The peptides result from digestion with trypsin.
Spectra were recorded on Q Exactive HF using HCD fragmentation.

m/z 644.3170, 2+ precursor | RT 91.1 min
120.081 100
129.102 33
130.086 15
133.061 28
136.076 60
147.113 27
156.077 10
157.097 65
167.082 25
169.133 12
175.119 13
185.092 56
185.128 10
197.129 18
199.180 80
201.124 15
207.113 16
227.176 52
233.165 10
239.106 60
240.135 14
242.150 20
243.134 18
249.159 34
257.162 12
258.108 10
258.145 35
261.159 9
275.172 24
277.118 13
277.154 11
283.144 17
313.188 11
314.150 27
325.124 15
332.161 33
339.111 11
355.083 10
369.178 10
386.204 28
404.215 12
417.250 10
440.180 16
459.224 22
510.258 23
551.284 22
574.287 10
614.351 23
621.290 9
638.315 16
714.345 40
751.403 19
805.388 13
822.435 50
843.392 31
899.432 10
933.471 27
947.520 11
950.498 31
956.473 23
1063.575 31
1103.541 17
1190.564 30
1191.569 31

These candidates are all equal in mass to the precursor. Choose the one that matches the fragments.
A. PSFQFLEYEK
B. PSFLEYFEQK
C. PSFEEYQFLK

B, which is PSFLEYFEQK. Looking at matched b and y ions, we get 6 for A, 12 for B and 6 for C.

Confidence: almost certain, 99%
Peak identities: Imm-F 120.081, y1-H2O 129.102, y1-NH3 130.086, Imm-Y 136.076, y1 147.113, a2 157.097, b2-H2O 167.082, b2 185.092, internal FL-CO 233.165, internal LE 243.134, y2-H2O 257.162, internal EQ 258.108, y2-NH3 258.145, internal FL 261.159, y2 275.172, internal FE 277.118, b3-H2O 314.150, b3 332.161, y3-H2O 386.204, y3 404.215, internal EYF 440.180, y4 551.284, b5 574.287, y5 714.345, y6 843.392, y7 956.473, y8 1103.541, y9 1190.564, y9 13C 1191.569